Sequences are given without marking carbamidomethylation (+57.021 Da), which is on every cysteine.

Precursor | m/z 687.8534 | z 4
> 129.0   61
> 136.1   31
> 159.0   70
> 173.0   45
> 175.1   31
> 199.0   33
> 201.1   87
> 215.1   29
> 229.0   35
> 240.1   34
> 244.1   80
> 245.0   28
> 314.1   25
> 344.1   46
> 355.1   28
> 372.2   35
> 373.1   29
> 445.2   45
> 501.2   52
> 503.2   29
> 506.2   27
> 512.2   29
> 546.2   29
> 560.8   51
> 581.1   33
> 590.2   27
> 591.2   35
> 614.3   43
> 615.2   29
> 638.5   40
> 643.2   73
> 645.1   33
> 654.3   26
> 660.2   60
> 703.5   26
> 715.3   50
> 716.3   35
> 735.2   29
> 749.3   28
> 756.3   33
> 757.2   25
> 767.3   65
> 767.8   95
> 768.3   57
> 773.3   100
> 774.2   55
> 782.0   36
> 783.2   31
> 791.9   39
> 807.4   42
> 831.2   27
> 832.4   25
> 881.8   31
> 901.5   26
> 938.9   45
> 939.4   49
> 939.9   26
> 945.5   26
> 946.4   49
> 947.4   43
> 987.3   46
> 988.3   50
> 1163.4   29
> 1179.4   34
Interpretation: KWACNLVDLDPEKTESFTLEKPK
Certainty: 99%
PTMs: only the fixed ones; Molecular formula: C123H194N30O39S; Calculated mass: 2747.3840 Da; Mass error: +0.2 ppm; Explained intensity: 41%; Protein match: Signal peptide peptidase A. Serine peptidase. MEROPS family S49 (Tery_2494, Q111X3); Taxon: Trichodesmium erythraeum; Neutral mass: 2747.384 Da
Fragment annotation: y1-H2O at 129.0, immonium W at 159.0, y2 at 244.1, y3-NH3 at 355.1, y3 at 372.2, y4 at 501.2, y13+++ at 512.2, b4 at 546.2, y10++ at 590.2, y5 at 614.3, y11++ at 654.3, b5 at 660.2, y6 at 715.3, y19+++ at 735.2, y13++ at 767.8, b6 at 773.3, b6 M+1 at 774.2, y15++ at 881.8, y16++ at 939.4, b8 at 987.3, y17++ at 988.3, y10 at 1179.4

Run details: Taxon: Trichodesmium erythraeum IMS101. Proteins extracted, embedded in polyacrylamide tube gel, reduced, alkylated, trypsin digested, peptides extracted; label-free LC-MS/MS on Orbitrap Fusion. The sample: strain: IMS101. The digest was prepared with trypsin. Analysis was carried out on Orbitrap Fusion. Fragment tolerance: 0.5 m/z.